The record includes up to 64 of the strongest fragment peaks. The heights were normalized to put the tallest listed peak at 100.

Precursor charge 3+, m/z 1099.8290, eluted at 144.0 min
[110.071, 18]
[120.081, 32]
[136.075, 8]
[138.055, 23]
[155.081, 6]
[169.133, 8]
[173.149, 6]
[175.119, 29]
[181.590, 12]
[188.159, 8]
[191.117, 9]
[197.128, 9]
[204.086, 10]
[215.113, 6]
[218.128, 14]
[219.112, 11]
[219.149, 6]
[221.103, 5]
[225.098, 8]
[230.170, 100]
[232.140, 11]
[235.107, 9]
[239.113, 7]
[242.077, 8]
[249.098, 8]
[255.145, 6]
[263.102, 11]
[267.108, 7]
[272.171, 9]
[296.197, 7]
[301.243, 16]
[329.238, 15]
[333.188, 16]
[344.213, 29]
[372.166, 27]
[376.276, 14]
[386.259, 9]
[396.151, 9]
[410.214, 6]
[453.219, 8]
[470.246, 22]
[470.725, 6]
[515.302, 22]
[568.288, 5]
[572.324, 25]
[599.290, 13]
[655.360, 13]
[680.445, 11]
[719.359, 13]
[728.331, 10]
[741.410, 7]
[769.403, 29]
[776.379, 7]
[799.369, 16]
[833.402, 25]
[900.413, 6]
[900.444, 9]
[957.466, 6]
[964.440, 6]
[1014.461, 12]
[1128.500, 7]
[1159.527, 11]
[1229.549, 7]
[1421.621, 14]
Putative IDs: {"(tmt)-VGEGM(ox)NM(ox)GSDFDVFAHITNNTAEEHTGR": 0.99}
Modified residues: a TMT 6/10/11-plex tag on the N-terminus, oxidation on M5 and oxidation on M7 | Cleavages seen: 18 of 27 | Order taken from the database: G8-I17
Annotated peaks: 110.071 [immonium H]; 120.081 [immonium F]; 175.119 [y1+]; 191.117 [int(FA-CO)]; 215.113 [y2-NH3+]; 219.112 [int(FA)]; 221.103 [int(HT-H2O)]; 230.170 [cleaved tag]; 232.140 [y2+]; 235.107 [int(DF-CO)]; 239.113 [int(HT)]; 249.098 [int(EH-H2O)]; 263.102 [int(DF)]; 267.108 [int(EH)]; 301.243 [a1+]; 329.238 [b1+]; 333.188 [y3+]; 386.259 [b2+]; 396.151 [int(EEH)]; 453.219 [y4-NH3+]; 470.246 [y4+]; 515.302 [b3+]; 572.324 [b4+]; 599.290 [y5+]; 655.360 [b5-CH4SO+]; 719.359 [b5+]; 728.331 [y6+]; 769.403 [b6-CH4SO+]; 799.369 [y7+]; 833.402 [b6+]; 900.413 [y8+]; 1014.461 [y9+]; 1128.500 [y10+]; 1159.527 [y21++]; 1229.549 [y11+]

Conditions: The analysed material came from Sus scrofa domesticus. The sample: material: lung tissue; tmt mix: control and hydrogen sulfide inhalation lung samples; fraction: fraction 4. Proteolysis: trypsin. The spectra come from Orbitrap Fusion Lumos, and fragmentation was by HCD.